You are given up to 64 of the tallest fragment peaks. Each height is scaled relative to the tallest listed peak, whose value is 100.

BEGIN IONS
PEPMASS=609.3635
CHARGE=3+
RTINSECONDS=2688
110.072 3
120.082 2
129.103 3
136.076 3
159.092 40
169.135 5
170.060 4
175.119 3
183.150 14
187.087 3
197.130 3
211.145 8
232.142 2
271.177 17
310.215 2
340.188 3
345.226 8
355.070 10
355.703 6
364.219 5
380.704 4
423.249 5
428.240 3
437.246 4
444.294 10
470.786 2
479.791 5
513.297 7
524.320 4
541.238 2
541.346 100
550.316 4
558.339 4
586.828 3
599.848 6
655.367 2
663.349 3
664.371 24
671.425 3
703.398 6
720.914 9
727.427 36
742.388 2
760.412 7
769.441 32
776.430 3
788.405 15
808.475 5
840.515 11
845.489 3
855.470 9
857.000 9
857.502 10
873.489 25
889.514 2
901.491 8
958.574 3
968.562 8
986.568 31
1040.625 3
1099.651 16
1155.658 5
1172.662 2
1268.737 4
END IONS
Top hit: IPPLHIDSIIWPVLGR
Probability: 0.99
Chemical formula: C88H140N22O20 | Theoretical neutral mass: 1825.0614 Da | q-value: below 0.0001 | Taxon: Methanococcus maripaludis | Measured neutral mass: 1825.069 Da
Fragment annotation:
175.119 → y1
232.142 → y2
345.226 → y3
444.294 → y4
541.346 → y5
271.177 → y5++
727.427 → y6
364.219 → y6++
840.515 → y7
1040.625 → y9
1155.658 → y10
1268.737 → y11
703.398 → y12++
808.475 → y14++
857.000 → y15++
211.145 → b2
558.339 → b5
671.425 → b6
873.489 → b8
437.246 → b8++
986.568 → b9
1099.651 → b10
524.320 → y5-NH3
355.703 → y6-NH3++
855.470 → b8-H2O
428.240 → b8-H2O++
968.562 → b9-H2O
183.150 → a2
845.489 → a8
958.574 → a9
169.135 → internal PV-CO
197.130 → internal PV
310.215 → internal PVL
663.349 → internal PLHIDS
110.072 → imm H
159.092 → imm W
857.502 → y15++ iso1

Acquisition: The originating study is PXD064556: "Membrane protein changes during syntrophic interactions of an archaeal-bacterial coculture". Species in the dataset: Nitratidesulfovibrio vulgaris str. Hildenborough and Methanococcus maripaludis S2. The sample: treatment: monoculture; material: whole cells; medium: CCMA medium, anaerobic, 37 °C; time: stationary phase. Digestion enzyme: trypsin. Tandem mass spectra were obtained on Orbitrap Exploris 480 by means of HCD fragmentation.